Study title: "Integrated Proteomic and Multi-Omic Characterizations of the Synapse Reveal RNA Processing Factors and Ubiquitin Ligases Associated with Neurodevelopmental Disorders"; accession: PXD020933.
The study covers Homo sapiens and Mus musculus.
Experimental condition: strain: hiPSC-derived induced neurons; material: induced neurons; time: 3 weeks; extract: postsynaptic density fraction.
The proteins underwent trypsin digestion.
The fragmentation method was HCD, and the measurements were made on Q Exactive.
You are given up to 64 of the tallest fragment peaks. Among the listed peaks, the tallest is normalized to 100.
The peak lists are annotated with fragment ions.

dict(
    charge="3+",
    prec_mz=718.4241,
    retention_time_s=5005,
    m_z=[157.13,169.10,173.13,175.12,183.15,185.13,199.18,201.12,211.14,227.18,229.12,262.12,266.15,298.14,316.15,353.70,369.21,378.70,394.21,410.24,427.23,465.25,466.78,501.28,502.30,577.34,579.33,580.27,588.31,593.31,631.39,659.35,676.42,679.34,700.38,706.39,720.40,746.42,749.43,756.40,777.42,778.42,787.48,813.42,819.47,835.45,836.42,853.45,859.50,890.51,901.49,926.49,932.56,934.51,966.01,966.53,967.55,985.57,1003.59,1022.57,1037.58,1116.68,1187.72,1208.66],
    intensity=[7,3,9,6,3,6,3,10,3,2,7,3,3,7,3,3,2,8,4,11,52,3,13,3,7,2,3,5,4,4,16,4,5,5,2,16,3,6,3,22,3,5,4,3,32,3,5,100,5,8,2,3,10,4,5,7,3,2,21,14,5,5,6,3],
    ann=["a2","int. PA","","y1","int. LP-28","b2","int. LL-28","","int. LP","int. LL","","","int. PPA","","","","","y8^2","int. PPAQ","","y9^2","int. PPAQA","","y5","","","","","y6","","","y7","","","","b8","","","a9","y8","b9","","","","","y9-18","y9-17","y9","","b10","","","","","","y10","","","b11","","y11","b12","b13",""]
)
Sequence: ALPPAQAGALLLALPPASPSAAR (firm)
Calculated mass: 2152.2368 Da
Precursor mass error: +6.3 ppm
Intensity explained: 59%
Backbone bonds with an ion: 13 of 22
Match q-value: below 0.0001
Taxon: Homo sapiens
Precursor neutral mass: 2152.250 Da